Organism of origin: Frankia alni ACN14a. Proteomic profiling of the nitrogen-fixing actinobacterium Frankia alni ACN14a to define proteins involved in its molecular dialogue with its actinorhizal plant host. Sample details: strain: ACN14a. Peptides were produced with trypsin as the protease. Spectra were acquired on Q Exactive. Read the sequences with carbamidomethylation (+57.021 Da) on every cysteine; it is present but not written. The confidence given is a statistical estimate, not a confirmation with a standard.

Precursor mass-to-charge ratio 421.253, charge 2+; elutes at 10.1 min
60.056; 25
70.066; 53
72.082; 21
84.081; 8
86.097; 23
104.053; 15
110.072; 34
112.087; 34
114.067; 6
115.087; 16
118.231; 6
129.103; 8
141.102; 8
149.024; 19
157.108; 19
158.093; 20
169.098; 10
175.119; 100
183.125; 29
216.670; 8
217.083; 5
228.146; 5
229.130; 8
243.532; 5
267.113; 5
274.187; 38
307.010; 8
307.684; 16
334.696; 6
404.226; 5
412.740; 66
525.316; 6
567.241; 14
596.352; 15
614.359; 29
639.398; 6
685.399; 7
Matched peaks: {"imm. P": 70.066, "imm. L/I": 86.097, "imm. R-NH3": 112.087, "internal AP-CO": 141.102, "y1-H2O": 157.108, "y1-NH3": 158.093, "internal AP": 169.098, "y1": 175.119, "b2": 228.146, "y2-NH3": 229.130, "y6²⁺": 307.684, "y4": 404.226, "p-NH3²⁺": 412.740, "b5": 525.316, "b6": 596.352, "y6": 614.359, "y7": 685.399}
Best candidate: RAPLSAAR (99%)
Mods: none
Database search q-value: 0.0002